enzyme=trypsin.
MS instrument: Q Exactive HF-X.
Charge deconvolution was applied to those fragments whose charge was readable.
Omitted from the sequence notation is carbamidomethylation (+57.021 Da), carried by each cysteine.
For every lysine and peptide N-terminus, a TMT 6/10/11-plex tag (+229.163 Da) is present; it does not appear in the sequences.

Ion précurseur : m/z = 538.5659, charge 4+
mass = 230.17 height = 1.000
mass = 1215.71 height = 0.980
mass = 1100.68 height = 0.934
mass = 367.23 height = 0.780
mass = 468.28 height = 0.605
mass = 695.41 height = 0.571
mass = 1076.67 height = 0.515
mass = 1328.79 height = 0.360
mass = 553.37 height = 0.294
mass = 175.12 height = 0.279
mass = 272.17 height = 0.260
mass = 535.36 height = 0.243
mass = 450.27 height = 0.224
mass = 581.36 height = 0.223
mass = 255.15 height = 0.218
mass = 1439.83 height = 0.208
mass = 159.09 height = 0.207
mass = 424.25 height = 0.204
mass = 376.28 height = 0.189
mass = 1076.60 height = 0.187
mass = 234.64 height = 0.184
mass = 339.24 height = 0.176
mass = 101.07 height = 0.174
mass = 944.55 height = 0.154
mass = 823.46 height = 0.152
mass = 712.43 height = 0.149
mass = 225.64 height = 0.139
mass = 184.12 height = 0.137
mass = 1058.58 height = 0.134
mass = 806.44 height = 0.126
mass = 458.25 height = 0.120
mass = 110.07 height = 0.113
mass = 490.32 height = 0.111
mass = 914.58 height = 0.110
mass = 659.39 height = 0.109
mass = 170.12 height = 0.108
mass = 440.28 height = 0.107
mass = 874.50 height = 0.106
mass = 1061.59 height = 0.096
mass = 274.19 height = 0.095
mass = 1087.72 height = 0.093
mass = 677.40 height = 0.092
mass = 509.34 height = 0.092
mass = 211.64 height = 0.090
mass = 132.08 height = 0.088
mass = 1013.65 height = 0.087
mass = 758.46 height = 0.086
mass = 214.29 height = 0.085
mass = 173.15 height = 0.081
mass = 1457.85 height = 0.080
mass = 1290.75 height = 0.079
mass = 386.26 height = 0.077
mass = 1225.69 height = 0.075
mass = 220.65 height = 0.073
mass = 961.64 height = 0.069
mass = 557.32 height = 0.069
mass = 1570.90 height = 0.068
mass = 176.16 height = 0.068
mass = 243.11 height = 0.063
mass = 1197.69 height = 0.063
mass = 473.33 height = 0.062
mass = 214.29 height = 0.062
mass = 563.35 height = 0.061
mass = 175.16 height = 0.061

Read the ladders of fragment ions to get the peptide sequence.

The precursor has m/z 538.5659 and charge 4+, which gives a neutral mass of 2150.234 Da.

Starting from water plus a proton (19.018), the y series reads from the C-terminus:
y1 175.12: +156.10 = R
y2 272.17: +97.05 = P
y3 458.25: +186.08 = W
y4 557.32: +99.07 = V
y5 914.58: +357.26 = K(+229.16)
y6 1013.65: +99.07 = V
y7 1100.68: +87.03 = S
y8 1215.71: +115.03 = D
y9 1328.79: +113.08 = L/I
y11 1570.90: +242.11 = maybe E + L/I, or N + Q; order not shown
From the final y ion to the whole peptide (MH+): 580.34 = a gap that this step does not resolve

b series from the N-terminal end, starting value H+ (1.007):
b1 367.23: +366.22 = H with the terminal +229.16
b2 468.28: +101.05 = T
b3 581.36: +113.08 = L/I
b4 695.41: +114.05 = N
b5 823.46: +128.05 = Q

We match the spectrum to HTLNQIDSVKVWPR, calculated mass 2150.237 Da. The mass differences alone cannot distinguish L from I.

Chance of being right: 99%
Fragment assignments: 101.07 imm. Q; 110.07 imm. H; 159.09 imm. W; 175.12 y_1; 184.12 b_1++; 225.64 b_2-H2O++; 230.17 intact tag; 234.64 b_2++; 243.11 int(NQ); 255.15 y_2-NH3; 272.17 y_2; 339.24 a_1; 367.23 b_1; 440.28 a_2; 450.27 b_2-H2O; 458.25 y_3; 468.28 b_2; 553.37 a_3; 557.32 y_4; 563.35 b_3-H2O; 581.36 b_3; 659.39 int(DSVK); 677.40 b_4-H2O; 695.41 b_4; 806.44 b_5-NH3; 823.46 b_5; 914.58 y_5; 1013.65 y_6; 1100.68 y_7; 1197.69 y_8-H2O; 1215.71 y_8; 1328.79 y_9; 1439.83 y_10-NH3; 1570.90 y_11